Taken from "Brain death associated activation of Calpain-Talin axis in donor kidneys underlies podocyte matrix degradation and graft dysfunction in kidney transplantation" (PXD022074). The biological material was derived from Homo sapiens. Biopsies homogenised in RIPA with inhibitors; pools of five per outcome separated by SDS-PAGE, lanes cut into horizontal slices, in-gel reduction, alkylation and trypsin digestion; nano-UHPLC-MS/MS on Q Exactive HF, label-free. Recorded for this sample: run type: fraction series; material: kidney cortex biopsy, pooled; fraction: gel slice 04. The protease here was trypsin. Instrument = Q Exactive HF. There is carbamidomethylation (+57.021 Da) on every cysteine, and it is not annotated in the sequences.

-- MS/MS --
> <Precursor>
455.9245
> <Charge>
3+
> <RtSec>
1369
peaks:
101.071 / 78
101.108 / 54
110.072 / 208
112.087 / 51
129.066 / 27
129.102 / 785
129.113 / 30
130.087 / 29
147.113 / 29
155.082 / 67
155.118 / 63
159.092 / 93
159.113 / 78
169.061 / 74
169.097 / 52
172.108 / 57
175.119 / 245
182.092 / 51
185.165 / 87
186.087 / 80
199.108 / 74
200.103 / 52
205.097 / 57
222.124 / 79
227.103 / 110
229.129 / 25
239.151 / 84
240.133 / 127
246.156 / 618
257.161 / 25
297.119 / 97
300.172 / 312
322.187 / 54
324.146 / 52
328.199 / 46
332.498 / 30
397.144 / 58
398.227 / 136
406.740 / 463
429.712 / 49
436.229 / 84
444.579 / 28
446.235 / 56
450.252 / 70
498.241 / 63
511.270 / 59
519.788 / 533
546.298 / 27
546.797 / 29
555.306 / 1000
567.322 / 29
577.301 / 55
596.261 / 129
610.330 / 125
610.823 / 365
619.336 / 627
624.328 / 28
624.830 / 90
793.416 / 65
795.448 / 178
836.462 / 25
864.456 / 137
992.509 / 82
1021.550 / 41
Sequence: KQAPEPLRAEAR [0.99]
Mods: none | Theoretical neutral mass: 1364.7524 Da | Share of listed intensity explained: 63% | Cleavages seen: 7 of 11 | Taxon: Homo sapiens
Annotated peaks:
m/z 101.071: immonium Q
m/z 101.108: a1
m/z 112.087: immonium R-NH3
m/z 129.113: immonium R
m/z 169.097: internal AP
m/z 172.108: internal QA-CO
m/z 175.119: y1
m/z 199.108: internal PE-CO
m/z 200.103: internal QA
m/z 227.103: internal PE
m/z 229.129: y2-NH3
m/z 239.151: b2-H2O
m/z 240.133: b2-NH3
m/z 246.156: y2
m/z 257.161: b2
m/z 328.199: b3
m/z 398.227: y7-NH3(2+)
m/z 406.740: y7(2+)
m/z 446.235: y4
m/z 450.252: parent-NH3(3+)
m/z 511.270: y9-NH3(2+)
m/z 519.788: y9(2+)
m/z 546.298: y10-H2O(2+)
m/z 546.797: y10-NH3(2+)
m/z 555.306: y10(2+)
m/z 567.322: internal PLRAE
m/z 610.330: y11-H2O(2+)
m/z 610.823: y11-NH3(2+)
m/z 619.336: y11(2+)
m/z 795.448: y7-NH3
m/z 1021.550: y9-NH3